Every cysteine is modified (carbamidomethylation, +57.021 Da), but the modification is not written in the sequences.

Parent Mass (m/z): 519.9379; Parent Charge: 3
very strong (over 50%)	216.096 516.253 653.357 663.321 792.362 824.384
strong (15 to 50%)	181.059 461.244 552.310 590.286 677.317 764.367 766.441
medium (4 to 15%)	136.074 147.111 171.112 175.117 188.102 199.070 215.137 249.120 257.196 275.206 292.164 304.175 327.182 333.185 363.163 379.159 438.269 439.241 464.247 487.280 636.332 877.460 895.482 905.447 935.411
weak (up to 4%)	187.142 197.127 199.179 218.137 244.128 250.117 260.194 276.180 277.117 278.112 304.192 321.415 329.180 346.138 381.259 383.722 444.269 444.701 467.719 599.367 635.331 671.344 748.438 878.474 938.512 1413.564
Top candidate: RFPDFEITNYKK - 99%
Calculated monoisotopic mass: 1556.7987 Da | Error: -4.4 ppm | Source protein: NAD-dependent epimerase/dehydratase (Fjoh_3195, A5FF08) | Residues: 287-298 | Species: Flavobacterium johnsoniae | Observed mass: 1556.792 Da | Residues the ladder does not order: R1-F2, P3-D4
Interpreted peaks: 136.07 [imm(Y)], 147.11 [y1], 187.14 [internal-IT-CO], 188.10 [internal-TN-CO], 197.13 [internal-IT-H2O], 215.14 [internal-IT], 216.10 [internal-TN], 249.12 [internal-FE-CO], 250.12 [b4-NH3 2+], 257.20 [y2-H2O], 275.21 [y2], 276.18 [a2], 277.12 [internal-FE], 278.11 [internal-NY], 292.16 [internal-YK], 304.18 [b2], 327.18 [y5 2+], 329.18 [internal-ITN], 379.16 [internal-TNY], 383.72 [y6 2+], 438.27 [y3], 439.24 [y7-H2O 2+], 516.25 [b4], 552.31 [y4], 636.33 [y5-NH3], 653.36 [y5], 663.32 [b5], 764.37 [a6], 766.44 [y6], 792.36 [b6], 895.48 [y7], 905.45 [b7]

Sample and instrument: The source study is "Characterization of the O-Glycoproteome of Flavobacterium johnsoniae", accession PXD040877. The sample comes from Flavobacterium johnsoniae UW101. Sample details: strain: UW101; material: soluble fraction; extract: SDS-PAGE gel bands, trypsin digest. The proteins underwent trypsin digestion. MS/MS acquired on Orbitrap Fusion Lumos.